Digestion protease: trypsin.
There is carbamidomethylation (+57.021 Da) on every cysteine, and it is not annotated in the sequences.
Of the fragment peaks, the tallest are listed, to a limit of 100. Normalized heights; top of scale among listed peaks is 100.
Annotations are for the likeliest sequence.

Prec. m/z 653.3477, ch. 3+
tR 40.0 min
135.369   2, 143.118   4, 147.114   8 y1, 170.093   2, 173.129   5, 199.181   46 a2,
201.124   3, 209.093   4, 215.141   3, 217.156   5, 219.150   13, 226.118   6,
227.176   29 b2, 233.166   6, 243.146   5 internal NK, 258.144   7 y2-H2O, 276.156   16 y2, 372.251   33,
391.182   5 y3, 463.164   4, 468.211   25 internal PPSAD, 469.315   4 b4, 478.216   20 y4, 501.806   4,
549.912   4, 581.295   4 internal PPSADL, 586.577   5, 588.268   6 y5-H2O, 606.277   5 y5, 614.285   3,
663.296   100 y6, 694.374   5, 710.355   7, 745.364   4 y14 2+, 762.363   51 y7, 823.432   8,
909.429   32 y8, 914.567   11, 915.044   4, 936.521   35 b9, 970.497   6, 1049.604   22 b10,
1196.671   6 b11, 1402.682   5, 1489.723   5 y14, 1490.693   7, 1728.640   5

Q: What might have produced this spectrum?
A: ILNKPPSADLFVGQSDEK
Chance of being right: 99%

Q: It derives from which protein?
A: NH(3)-dependent NAD(+) synthetase (nadE, O25096, Helicobacter pylori), residues 177 to 194.

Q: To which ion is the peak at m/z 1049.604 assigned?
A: For m/z 1049.604, the assignment is b10: the first 10 residues (ILNKPPSADL), charge 1+.

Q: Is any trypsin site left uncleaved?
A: No.

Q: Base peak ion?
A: The annotation at m/z 663.296 is y6, which stands for the last 6 residues (GQSDEK), charge 1+.